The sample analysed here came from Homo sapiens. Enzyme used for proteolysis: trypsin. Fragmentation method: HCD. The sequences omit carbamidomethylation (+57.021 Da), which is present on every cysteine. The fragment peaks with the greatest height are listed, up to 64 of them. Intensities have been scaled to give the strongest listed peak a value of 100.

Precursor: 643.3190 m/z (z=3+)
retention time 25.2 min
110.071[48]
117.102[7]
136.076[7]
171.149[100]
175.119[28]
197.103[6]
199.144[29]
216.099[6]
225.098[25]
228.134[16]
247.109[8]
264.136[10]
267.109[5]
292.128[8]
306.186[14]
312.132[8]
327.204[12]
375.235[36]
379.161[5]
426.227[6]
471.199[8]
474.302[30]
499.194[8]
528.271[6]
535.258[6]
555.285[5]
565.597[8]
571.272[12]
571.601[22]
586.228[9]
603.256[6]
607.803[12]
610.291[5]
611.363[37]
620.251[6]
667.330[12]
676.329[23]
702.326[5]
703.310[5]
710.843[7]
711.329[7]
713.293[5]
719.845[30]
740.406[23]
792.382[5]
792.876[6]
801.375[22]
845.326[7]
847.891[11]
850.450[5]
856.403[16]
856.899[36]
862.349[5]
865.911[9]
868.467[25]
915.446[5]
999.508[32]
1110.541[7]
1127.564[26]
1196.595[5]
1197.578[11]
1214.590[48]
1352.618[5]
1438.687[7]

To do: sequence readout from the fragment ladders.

The neutral mass is 1926.935 Da for the 3+ precursor at m/z 643.3190.

y series read C-terminus first; origin at water plus a proton (19.018):
y1 175.119: +156.101 = R
y3 375.235: +200.116 = maybe L/I + S, or T + V; order not shown
y4 474.302: +99.067 = V
y5 611.363: +137.061 = H
y6 740.406: +129.043 = E
y7 868.467: +128.061 = Q
y8 999.508: +131.041 = M
y9 1127.564: +128.056 = Q
y10 1214.590: +87.026 = S
y12 1438.687: +224.097 = maybe H + S; order not shown
Last y ion to MH+: 489.26 = a gap that this step does not resolve

b series, N-terminal end first, starting from the mass of a proton (1.007):
b2 199.144: +198.137 = tentatively V + V
b3 327.204: +128.060 = Q

From b 327.204, y 1438.687 and the neutral mass: 163.06 = Y

Putting the steps together: [gap 198.137]QY[gap 224.097]SQMQEHV[gap 200.116]R. This is not a full sequence.

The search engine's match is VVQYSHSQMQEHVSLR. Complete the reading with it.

VV accounts for the 198.137 gap (calc. 198.137).
SH accounts for the 224.097 gap (calc. 224.091).
SL accounts for the 200.116 gap (calc. 200.116).
Whole peptide: calculated 1926.937 Da, measured 1926.935.

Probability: 99%
Peak annotations:
110.071 imm H
136.076 imm Y
171.149 a2
175.119 y1
197.103 int(SH-CO)
199.144 b2
216.099 int(SQ)
225.098 int(SH)
228.134 int(VQ)
264.136 int(QY-CO)
267.109 int(EH)
292.128 int(QY)
306.186 y5++
312.132 int(SHS)
327.204 b3
375.235 y3
379.161 int(QYS)
426.227 y7-NH3++
474.302 y4
555.285 y9-H2O++
607.803 y10++
611.363 y5
667.330 y11-H2O++
676.329 y11++
710.843 y12-H2O++
711.329 y12-NH3++
719.845 y12++
740.406 y6
792.382 y13-H2O++
792.876 y13-NH3++
850.450 y7-H2O
856.403 y14-H2O++
856.899 y14-NH3++
868.467 y7
999.508 y8
1110.541 y9-NH3
1127.564 y9
1196.595 y10-H2O
1197.578 y10-NH3
1214.590 y10
1438.687 y12